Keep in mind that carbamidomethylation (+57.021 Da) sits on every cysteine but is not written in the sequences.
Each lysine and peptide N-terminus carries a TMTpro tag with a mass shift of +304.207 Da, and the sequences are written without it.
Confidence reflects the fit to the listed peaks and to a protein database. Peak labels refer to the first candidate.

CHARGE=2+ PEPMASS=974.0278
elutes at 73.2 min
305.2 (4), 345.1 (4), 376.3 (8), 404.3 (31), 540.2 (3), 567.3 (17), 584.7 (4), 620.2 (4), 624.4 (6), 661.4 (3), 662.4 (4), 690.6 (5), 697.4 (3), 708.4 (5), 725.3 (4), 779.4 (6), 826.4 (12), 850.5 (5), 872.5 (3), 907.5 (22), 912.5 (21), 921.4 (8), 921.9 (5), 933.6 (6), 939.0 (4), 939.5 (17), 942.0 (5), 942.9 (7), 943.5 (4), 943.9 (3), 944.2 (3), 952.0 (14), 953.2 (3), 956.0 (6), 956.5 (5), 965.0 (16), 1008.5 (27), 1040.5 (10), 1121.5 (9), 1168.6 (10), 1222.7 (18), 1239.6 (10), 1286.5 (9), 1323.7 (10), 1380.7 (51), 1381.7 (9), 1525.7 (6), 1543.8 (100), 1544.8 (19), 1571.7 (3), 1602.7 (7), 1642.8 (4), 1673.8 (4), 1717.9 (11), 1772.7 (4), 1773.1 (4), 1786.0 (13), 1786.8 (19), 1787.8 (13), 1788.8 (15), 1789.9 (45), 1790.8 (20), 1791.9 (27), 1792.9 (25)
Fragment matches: 345.1 y3 +AVR, 708.4 y6 +YAE, 779.4 y7 +A, 850.5 y8 +A, 907.5 y9 +G, 1008.5 y10 +T, 1121.5 y11 +L, 1222.7 y12 +T, 1323.7 y13 +T, 662.4 y13²⁺, 1380.7 y14 +G, 1543.8 y15 +Y, 404.3 b1 +V, 567.3 b2 +Y, 624.4 b3 +G, 725.3 b4 +T, 826.4 b5 +T, 939.5 b6 +L, 1040.5 b7 +T, 1168.6 b9 +GA, 1239.6 b10 +A, 1602.7 b13 +YAE, 1673.8 b14 +A, 1773.1 b15 +V, 1525.7 y15-H2O, 921.4 b6-H2O, 376.3 a1, 697.4 a4, 965.0 parent-H2O²⁺, 1381.7 y14+i, 1544.8 y15+i
Proposed sequence: VYGTTLTGAAYAEAVR
Est. probability: 0.99
Runners-up: n/a
Mods: only the fixed ones; Molecular formula: C81[13C]7H140N20[15N]2O27; Calculated monoisotopic mass: 1946.0434 Da; Precursor error: -1.2 ppm; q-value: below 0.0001; Source protein: Transferase (KY5_1644c, A0A291Q4Z4); Residues: 169-184; Organism: Streptomyces formicae; Order taken from the database: Y11-E13

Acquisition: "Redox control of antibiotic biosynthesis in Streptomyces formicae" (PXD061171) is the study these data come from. Taxonomy: Streptomyces formicae. Conditions of this sample: material: whole-cell biomass; medium: SFM agar; time: 5 days growth. Cleavage enzyme: trypsin. Tandem mass spectra were obtained on Orbitrap Eclipse by means of CID fragmentation. Low-resolution MS/MS; allow 0.5 m/z on fragment masses.